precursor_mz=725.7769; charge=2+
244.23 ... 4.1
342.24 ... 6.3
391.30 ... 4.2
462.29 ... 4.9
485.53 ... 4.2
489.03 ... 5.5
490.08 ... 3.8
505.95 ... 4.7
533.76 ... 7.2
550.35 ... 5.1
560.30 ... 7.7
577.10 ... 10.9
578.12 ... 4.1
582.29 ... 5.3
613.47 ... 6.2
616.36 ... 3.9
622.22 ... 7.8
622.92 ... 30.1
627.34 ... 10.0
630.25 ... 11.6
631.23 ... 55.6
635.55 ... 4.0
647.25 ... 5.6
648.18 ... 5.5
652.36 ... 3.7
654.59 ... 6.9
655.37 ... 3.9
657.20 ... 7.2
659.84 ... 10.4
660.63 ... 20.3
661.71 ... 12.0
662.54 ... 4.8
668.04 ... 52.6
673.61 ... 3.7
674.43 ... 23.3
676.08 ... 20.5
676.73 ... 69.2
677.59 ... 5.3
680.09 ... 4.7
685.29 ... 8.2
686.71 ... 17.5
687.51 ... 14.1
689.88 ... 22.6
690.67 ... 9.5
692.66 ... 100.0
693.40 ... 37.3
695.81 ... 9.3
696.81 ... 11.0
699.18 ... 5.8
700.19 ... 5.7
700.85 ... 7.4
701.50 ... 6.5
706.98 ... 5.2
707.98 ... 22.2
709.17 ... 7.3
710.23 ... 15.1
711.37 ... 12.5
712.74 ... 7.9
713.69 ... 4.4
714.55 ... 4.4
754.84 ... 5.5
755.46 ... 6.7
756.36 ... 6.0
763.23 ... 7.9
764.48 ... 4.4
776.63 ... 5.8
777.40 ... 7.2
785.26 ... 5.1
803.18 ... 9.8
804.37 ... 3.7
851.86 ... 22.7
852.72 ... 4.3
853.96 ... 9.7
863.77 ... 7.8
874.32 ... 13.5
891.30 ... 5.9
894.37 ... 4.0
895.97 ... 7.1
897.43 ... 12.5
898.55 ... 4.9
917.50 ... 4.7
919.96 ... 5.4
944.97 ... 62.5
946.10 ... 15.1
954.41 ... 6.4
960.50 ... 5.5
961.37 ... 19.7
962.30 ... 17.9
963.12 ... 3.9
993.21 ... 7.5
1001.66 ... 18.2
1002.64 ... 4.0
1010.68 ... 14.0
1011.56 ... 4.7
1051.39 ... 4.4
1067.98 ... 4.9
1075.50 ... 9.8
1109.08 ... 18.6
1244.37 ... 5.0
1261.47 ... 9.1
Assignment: [+42.0106]-M[+15.9949]WNSAENAFS[+79.9663]R
How sure: very strong, 99%
PTMs: acetylation on the N-terminus, oxidation on M1 and phosphorylation on S10 | Theoretical neutral mass: 1449.5384 Da | Cleavages seen: 8 of 10 | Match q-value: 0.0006 | Protein: ABC transporter G family member 32 (ABCG32, O81016) | Precursor neutral mass: 1449.539 Da | Stretches of unproven order: A8-F9, S10-R11
Assignments:
y2-H3PO4 244.23
y2 342.24
y3-H3PO4 391.30
b4 577.10
b4 iso1 578.12
b5-H2O 630.25
y10^2 or b5-NH3 631.23
y5-NH3 657.20
prec-H3PO4^2 676.73
b6 777.40
y6-H2O 785.26
y6 803.18
y6 iso1 804.37
y7 874.32
b7 891.30
y8 961.37
y9 1075.50
y10 1261.47

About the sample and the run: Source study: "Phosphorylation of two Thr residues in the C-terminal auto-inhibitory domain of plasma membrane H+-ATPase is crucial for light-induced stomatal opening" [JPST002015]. Sample: Arabidopsis thaliana. Conditions of this sample: material: guard cell protoplasts; extract: phosphopeptides (HAMMOC enrichment). Proteins were digested with trypsin. MS used: LTQ Orbitrap. The fragment scans are low resolution (about ±0.5 m/z).